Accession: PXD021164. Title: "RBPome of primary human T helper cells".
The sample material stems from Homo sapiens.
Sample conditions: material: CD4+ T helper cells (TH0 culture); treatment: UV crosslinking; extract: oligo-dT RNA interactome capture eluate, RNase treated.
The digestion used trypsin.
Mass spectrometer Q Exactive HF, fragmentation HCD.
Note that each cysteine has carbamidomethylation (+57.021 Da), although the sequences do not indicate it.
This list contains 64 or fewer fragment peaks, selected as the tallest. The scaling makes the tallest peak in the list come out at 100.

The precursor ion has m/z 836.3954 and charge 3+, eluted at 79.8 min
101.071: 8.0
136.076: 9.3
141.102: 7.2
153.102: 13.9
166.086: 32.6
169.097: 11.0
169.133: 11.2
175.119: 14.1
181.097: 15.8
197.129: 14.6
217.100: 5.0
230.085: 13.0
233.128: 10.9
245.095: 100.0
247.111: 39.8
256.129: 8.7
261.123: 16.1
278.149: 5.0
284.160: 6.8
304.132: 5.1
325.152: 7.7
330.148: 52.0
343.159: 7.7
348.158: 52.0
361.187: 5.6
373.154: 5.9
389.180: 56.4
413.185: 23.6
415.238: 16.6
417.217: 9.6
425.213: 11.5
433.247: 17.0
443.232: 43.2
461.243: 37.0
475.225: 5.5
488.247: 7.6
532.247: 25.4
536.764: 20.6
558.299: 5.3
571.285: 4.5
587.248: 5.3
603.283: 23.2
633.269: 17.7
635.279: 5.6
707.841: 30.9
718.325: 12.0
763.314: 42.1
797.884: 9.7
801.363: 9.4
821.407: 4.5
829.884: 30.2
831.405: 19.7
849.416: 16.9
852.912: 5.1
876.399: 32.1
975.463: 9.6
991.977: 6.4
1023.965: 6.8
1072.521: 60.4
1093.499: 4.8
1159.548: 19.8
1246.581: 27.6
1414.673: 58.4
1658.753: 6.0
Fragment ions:
y1+: 175.119
y4+: 475.225
y5+: 532.247
y6+: 603.283
y7+: 763.314
y8+: 876.399
y9+: 975.463
y10+: 1072.521
y10++: 536.764
y11+: 1159.548
y12+: 1246.581
y14+: 1414.673
y14++: 707.841
y16+: 1658.753
y16++: 829.884
y19++: 1023.965
b2+: 247.111
b3+: 348.158
b4+: 461.243
b5+: 558.299
b7+: 849.416
b9+: 1093.499
y7-H2O++: 373.154
y16-CH4SO++: 797.884
y19-CH4SO++: 991.977
b3-CH4SO+: 284.160
b3-H2O+: 330.148
b4-H2O+: 443.232
b7-H2O+: 831.405
a4+: 433.247
int PA-CO: 141.102
int PA: 169.097
int PV-CO: 169.133
int PV: 197.129
int PM[Oxidation]-CO: 217.100
int PY-CO: 233.128
int PM[Oxidation]: 245.095
int PAS: 256.129
int PY: 261.123
int PASS: 343.159
int PYQ: 389.180
int PM[Oxidation]PA: 413.185
int PM[Oxidation]PASS: 587.248
int PYQPM[Oxidation]: 633.269
Q immonium: 101.071
Y immonium: 136.076
Putative peptide: VM[Oxidation]TIPYQPM[Oxidation]PASSPVICAGGQDR (99%)
Mods: oxidation on M2 and oxidation on M9
Precursor mass error: -0.4 ppm
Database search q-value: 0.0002
Source protein: Poly(rC)-binding protein 1 (PCBP1, Q15365)
Taxon: Homo sapiens
Order not shown by the fragments: V1-M2, Y6-Q7, P8-M9, P10-A11, G20-D22